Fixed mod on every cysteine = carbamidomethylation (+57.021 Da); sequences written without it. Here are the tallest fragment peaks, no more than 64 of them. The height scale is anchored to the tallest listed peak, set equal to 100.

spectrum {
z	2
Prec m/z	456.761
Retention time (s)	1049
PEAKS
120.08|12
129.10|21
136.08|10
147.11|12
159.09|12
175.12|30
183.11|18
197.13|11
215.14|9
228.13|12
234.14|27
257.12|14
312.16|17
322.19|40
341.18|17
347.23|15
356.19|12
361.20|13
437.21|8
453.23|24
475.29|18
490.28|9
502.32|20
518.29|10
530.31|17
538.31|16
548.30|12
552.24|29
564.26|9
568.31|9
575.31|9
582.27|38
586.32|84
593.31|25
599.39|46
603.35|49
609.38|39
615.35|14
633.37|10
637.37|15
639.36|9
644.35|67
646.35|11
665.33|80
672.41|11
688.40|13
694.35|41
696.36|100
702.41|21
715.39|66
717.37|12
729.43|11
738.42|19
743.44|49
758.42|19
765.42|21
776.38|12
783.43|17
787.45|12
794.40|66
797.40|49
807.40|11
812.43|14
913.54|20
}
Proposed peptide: [Gln->pyro-Glu]-QVVQQISK (very strong)
Modifications: cyclisation to pyroglutamate on the N-terminus | Elemental formula: C40H69N11O13 | Theoretical neutral mass: 911.5076 Da | Backbone bonds with an ion: 6 of 7 | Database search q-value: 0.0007 | Protein match: Proton pump-interactor 1 (CHLRE_03g194350v5, A0A2K3DYI3) | Species: Chlamydomonas reinhardtii | Stretches of unproven order: Q1-V2
Interpreted peaks:
147.11	y1
234.14	y2
347.23	y3
475.29	y4
603.35	y5
702.41	y6
129.10	y1-H2O
586.32	y5-NH3
183.11	a2

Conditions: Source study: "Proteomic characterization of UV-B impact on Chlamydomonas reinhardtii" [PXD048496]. The sample analysed here came from Chlamydomonas reinhardtii. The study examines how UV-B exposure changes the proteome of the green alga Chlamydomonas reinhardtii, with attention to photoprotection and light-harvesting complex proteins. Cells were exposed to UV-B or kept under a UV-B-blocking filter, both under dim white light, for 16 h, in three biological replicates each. Sample details: material: cells, membrane-enriched pellet; treatment: control (UV-B blocked); time: 16 h; medium: High Salt Medium. Proteolysis: trypsin. Acquisition instrument: Q Exactive HF.